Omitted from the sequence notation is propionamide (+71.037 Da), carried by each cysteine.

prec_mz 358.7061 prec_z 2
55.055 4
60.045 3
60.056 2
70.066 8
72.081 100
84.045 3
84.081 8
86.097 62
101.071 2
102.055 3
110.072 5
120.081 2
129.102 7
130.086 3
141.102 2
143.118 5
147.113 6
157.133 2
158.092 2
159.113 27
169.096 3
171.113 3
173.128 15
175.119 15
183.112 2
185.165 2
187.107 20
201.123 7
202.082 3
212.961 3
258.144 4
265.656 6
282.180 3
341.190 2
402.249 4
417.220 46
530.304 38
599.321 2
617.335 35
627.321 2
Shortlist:
  VSLGGQR - 90%
Formula: C29H53N11O10; Calculated mass: 715.3977 Da; Mass error: -0.1 ppm; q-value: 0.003; Source protein: Complement factor B (CFB, P81187)
Identified fragments: immonium S = 60.045, immonium V = 72.081, immonium Q-NH3 = 84.045, immonium L/I = 86.097, immonium Q = 101.071, int(LG-CO) = 143.118, y1-NH3 = 158.092, a2 = 159.113, b2-H2O = 169.096, int(LG) = 171.113, int(SL-CO) = 173.128, y1 = 175.119, int(SL-H2O) = 183.112, b2 = 187.107, int(SL) = 201.123, int(SLG) = 258.144, y5++ = 265.656, b3-H2O = 282.180, y4 = 417.220, y5 = 530.304, y6-H2O = 599.321, y6 = 617.335

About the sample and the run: The sample was sourced from Bos taurus. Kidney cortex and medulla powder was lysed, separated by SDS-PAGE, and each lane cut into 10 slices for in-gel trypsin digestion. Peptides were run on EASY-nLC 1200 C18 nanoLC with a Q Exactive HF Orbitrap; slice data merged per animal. Sample details: strain: German Holstein; material: kidney cortex and medulla; medium: total mixed ration, 15% crude protein. Digest: trypsin. Mass spectrometer: Q Exactive HF.